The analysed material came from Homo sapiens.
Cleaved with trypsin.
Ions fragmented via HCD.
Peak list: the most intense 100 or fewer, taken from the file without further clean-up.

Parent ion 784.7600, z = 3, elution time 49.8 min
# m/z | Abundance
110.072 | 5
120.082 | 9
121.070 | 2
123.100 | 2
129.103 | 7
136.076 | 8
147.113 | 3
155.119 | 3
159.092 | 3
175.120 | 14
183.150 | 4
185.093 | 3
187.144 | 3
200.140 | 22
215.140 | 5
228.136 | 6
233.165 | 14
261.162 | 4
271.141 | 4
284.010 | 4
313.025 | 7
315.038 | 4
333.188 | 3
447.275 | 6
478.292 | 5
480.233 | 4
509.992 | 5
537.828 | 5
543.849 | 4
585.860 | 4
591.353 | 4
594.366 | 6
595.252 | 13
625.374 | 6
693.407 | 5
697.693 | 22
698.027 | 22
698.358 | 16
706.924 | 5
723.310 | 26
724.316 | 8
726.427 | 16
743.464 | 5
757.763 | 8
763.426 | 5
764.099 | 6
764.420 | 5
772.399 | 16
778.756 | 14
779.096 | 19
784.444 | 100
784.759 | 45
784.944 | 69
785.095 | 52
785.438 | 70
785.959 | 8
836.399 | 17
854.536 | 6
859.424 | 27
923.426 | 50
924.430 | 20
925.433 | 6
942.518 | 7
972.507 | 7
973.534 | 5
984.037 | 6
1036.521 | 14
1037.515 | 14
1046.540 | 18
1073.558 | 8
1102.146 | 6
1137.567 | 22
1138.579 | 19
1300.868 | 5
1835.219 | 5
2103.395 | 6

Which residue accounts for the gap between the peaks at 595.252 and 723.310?
The residue matching the gap of 128.058 is glutamine (Q), residue mass 128.059.

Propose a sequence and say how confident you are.
NIQRLTKTFLTLSLQDM[Oxidation]ASR [0.90]

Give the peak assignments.
120.082 F immonium, 175.120 y(1), 187.144 internal-LT-CO, 200.140 a(2), 215.140 internal-LT, 228.136 b(2), 233.165 internal-FL-CO, 261.162 internal-FL, 333.188 y(3), 478.292 b(8)++, 480.233 y(4), 595.252 y(5), 625.374 b(5), 706.924 b(12)-NH3++, 723.310 y(6), 724.316 y(6) 13C, 726.427 b(6), 772.399 y(7)-CH4SO, 778.756 precursor-H2O+++, 779.096 precursor-H2O+++ 13C, 836.399 y(7), 854.536 b(7), 923.426 y(8), 924.430 y(8) 13C, 925.433 y(8) 13C2, 1036.521 y(9), 1073.558 y(10)-CH4SO, 1137.567 y(10), 1138.579 y(10) 13C

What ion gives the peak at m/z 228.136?
The signal at m/z 228.136 is annotated b(2): the first 2 residues (NI), charge 1+.